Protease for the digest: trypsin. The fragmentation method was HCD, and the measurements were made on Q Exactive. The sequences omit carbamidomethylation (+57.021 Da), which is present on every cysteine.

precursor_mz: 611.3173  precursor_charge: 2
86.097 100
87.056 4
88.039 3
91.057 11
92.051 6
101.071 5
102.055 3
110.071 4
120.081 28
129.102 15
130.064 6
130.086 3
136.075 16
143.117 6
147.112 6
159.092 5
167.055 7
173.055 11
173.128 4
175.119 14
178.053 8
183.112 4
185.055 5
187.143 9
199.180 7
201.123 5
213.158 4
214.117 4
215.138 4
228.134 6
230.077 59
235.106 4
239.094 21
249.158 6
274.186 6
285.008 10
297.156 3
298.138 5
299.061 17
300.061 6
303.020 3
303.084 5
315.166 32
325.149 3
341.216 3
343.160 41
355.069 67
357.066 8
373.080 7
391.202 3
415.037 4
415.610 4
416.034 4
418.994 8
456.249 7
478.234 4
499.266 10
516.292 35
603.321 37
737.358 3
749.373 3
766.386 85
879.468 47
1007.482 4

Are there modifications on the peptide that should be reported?
No, nothing to report.

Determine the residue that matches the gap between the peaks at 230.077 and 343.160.
The gap amounts to 113.083; the matching residue is leucine or isoleucine (L/I) at residue mass 113.084.

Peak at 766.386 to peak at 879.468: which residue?
Subtraction gives 113.082, which matches the residue mass of leucine or isoleucine (L/I) (113.084).

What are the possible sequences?
DGGLLYSPPFR
Confidence: high

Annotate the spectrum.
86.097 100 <imm. L/I>
87.056 4 <unassigned>
88.039 3 <a1>
91.057 11 <unassigned>
92.051 6 <unassigned>
101.071 5 <unassigned>
102.055 3 <unassigned>
110.071 4 <unassigned>
120.081 28 <imm. F>
129.102 15 <unassigned>
130.064 6 <unassigned>
130.086 3 <unassigned>
136.075 16 <imm. Y>
143.117 6 <unassigned>
147.112 6 <unassigned>
159.092 5 <unassigned>
167.055 7 <unassigned>
173.055 11 <b2>
173.128 4 <unassigned>
175.119 14 <y1>
178.053 8 <unassigned>
183.112 4 <unassigned>
185.055 5 <unassigned>
187.143 9 <unassigned>
199.180 7 <unassigned>
201.123 5 <unassigned>
213.158 4 <unassigned>
214.117 4 <unassigned>
215.138 4 <unassigned>
228.134 6 <GGL internal>
230.077 59 <b3>
235.106 4 <unassigned>
239.094 21 <unassigned>
249.158 6 <unassigned>
274.186 6 <unassigned>
285.008 10 <unassigned>
297.156 3 <unassigned>
298.138 5 <unassigned>
299.061 17 <unassigned>
300.061 6 <unassigned>
303.020 3 <unassigned>
303.084 5 <unassigned>
315.166 32 <a4>
325.149 3 <b4-H2O>
341.216 3 <GGLL internal>
343.160 41 <b4>
355.069 67 <unassigned>
357.066 8 <unassigned>
373.080 7 <unassigned>
391.202 3 <unassigned>
415.037 4 <unassigned>
415.610 4 <unassigned>
416.034 4 <unassigned>
418.994 8 <unassigned>
456.249 7 <b5>
478.234 4 <unassigned>
499.266 10 <y4-NH3>
516.292 35 <y4>
603.321 37 <y5>
737.358 3 <unassigned>
749.373 3 <unassigned>
766.386 85 <y6>
879.468 47 <y7>
1007.482 4 <unassigned>

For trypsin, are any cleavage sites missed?
It has none.

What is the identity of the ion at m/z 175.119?
m/z 175.119 is assigned as y1, that is, the last residue (R), charge 1+.

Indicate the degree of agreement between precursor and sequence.
The m/z calculates to 611.3168, so the error is +0.9 ppm.

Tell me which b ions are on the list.
b2, b3, b4 and b5.